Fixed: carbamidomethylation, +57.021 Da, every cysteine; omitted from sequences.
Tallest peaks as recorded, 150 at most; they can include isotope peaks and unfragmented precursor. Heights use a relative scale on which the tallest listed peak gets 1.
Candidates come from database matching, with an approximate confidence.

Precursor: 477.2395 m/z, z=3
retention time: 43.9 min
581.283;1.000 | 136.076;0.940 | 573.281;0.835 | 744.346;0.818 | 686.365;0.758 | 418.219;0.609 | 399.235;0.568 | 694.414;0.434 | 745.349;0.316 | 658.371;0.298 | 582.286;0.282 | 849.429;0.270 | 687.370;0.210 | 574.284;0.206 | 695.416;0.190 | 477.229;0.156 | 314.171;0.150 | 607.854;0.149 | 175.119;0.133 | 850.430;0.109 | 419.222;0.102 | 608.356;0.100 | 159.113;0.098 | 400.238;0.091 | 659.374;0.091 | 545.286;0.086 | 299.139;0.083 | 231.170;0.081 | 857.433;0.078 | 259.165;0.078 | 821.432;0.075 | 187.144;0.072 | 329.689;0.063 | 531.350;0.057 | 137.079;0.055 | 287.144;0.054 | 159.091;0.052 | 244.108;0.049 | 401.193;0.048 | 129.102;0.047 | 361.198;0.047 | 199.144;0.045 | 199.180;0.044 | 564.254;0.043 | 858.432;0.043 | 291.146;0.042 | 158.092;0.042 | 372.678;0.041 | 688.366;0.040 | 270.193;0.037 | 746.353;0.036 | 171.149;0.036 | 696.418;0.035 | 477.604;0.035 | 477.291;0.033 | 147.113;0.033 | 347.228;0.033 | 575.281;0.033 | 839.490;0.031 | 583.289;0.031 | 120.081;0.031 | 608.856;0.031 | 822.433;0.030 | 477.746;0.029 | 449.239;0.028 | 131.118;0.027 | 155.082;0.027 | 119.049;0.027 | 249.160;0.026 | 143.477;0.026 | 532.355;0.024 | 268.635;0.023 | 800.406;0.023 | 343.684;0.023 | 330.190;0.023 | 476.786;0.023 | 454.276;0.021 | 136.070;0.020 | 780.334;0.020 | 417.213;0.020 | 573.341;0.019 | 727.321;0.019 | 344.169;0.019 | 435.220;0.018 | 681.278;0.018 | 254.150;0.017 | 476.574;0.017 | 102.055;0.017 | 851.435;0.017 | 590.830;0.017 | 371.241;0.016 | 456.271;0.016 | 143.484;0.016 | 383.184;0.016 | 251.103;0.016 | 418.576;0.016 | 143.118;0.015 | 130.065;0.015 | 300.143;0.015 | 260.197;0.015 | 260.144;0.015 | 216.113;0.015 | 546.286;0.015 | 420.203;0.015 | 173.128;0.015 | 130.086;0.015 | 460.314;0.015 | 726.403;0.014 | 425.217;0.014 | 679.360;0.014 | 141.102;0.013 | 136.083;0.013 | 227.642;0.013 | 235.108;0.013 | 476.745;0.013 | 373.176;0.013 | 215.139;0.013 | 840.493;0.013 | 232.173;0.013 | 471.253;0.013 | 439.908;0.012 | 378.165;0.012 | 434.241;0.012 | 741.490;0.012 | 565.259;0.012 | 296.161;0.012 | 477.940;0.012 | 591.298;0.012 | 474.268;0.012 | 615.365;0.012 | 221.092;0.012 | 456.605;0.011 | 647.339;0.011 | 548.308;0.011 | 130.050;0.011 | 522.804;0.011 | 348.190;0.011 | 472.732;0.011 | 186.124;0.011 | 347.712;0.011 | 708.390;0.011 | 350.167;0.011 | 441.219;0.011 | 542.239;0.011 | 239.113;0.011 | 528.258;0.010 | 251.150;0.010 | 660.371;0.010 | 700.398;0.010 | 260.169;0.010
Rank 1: none found

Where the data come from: The specimen is from Caenorhabditis elegans. Sample details: treatment: BS3 cross-linking; dose: 0.5 mM BS3; extract: in-gel trypsin digest of cross-linked bands. Protein cleavage by trypsin. Instrument used: Orbitrap Ascend.